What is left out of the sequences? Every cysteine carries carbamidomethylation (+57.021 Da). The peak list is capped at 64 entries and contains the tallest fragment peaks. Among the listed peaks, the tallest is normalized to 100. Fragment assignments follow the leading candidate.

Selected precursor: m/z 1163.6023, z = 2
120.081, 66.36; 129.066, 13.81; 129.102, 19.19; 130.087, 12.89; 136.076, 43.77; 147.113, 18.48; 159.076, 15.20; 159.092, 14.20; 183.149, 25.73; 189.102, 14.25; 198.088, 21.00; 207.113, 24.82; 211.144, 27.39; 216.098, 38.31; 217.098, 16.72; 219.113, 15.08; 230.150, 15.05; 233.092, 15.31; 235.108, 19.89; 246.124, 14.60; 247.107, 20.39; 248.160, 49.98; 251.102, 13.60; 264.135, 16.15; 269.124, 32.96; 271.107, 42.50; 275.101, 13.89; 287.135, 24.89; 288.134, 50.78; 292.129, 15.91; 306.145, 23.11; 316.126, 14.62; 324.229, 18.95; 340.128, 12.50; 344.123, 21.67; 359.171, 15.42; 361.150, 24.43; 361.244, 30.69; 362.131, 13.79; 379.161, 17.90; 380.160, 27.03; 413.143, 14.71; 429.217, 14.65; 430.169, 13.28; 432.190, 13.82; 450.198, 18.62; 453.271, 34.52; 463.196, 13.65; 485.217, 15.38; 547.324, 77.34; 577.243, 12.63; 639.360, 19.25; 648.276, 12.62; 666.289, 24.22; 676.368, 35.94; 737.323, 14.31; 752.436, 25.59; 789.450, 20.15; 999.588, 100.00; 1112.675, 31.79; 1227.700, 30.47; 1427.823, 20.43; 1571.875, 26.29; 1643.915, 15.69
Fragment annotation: 147.113 = y1 | 248.160 = y2 | 361.244 = y3 | 547.324 = y4 | 676.368 = y5 | 789.450 = y6 | 999.588 = y8 | 1112.675 = y9 | 1227.700 = y10 | 1427.823 = y12 | 1571.875 = y14 | 159.076 = b2 | 287.135 = b3 | 450.198 = b4 | 129.102 = y1-H2O | 130.087 = y1-NH3 | 230.150 = y2-H2O | 269.124 = b3-H2O | 432.190 = b4-H2O | 666.289 = b6-H2O | 737.323 = b7-H2O | 129.066 = int AG | 183.149 = int LP-CO | 198.088 = int SQ-H2O | 207.113 = int SF-CO | 211.144 = int LP | 216.098 = int SQ | 217.098 = int SF-H2O | 219.113 = int FA | 233.092 = int YS-H2O | 235.108 = int SF | 251.102 = int YS | 264.135 = int QY-CO | 288.134 = int SFA-H2O | 292.129 = int QY | 306.145 = int SFA | 324.229 = int LPL | 361.150 = int SQY-H2O | 379.161 = int SQY | 453.271 = int PLLE | 752.436 = int PLLEWL | 120.081 = imm. F | 136.076 = imm. Y | 159.092 = imm. W
Peptide candidates:
- ASQYSFAGSSIDLPLLEWLTK 0.95
Formula: C108H164N24O33
Calculated mass: 2325.1893 Da
Precursor mass error: +0.3 ppm
Intensity explained: 78%
Bonds covered: 14 of 20
Protein match: Guanine deaminase (GDA, Q9Y2T3)
Location: 85-105
Taxon: Homo sapiens

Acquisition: Source species: Homo sapiens. Peptides were fragmented with HCD.